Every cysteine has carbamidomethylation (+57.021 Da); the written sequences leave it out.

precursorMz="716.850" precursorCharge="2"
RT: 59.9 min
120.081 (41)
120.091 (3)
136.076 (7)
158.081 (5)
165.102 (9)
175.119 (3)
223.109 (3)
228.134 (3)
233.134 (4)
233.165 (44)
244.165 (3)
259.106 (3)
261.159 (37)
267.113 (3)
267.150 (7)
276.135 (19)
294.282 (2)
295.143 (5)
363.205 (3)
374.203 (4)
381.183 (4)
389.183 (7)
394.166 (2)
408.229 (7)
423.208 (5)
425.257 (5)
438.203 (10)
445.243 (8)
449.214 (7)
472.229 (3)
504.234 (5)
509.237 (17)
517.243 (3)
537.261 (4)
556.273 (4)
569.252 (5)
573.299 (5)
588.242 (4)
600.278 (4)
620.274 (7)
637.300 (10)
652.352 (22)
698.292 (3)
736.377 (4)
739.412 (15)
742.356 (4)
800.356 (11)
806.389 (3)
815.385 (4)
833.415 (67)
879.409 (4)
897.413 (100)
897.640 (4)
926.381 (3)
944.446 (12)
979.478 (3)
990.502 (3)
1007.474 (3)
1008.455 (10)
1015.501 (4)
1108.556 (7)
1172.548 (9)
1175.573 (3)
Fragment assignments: immonium F (120.081) | immonium Y (136.076) | a2 (233.165) | b2 (261.159) | internal-FF-CO (267.150) | internal-FQ (276.135) | internal-FF (295.143) | y4-CH4SO (374.203) | y3 (381.183) | internal-QPY (389.183) | b3 (408.229) | y4 (438.203) | y5-CH4SO (445.243) | y8++ (449.214) | y9-H2O++ (504.234) | y5 (509.237) | internal-QPYQ (517.243) | y6-CH4SO (573.299) | y6-NH3 (620.274) | y6 (637.300) | y7 (800.356) | y8-CH4SO (833.415) | y8-H2O (879.409) | y8 (897.413) | y9-H2O (1007.474) | y9-NH3 (1008.455) | y10 (1172.548)
Hits:
* LFFQPYQAGM(ox)SK (prob. 0.99)
PTMs: oxidation on M10
Calculated mass: 1431.6857 Da
Bond coverage: 8 of 11

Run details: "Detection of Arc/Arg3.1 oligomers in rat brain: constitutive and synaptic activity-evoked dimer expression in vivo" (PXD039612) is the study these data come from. Sample organism: Rattus norvegicus. Enzyme used for proteolysis: trypsin. Instrument and fragmentation method: Orbitrap Exploris 480, HCD.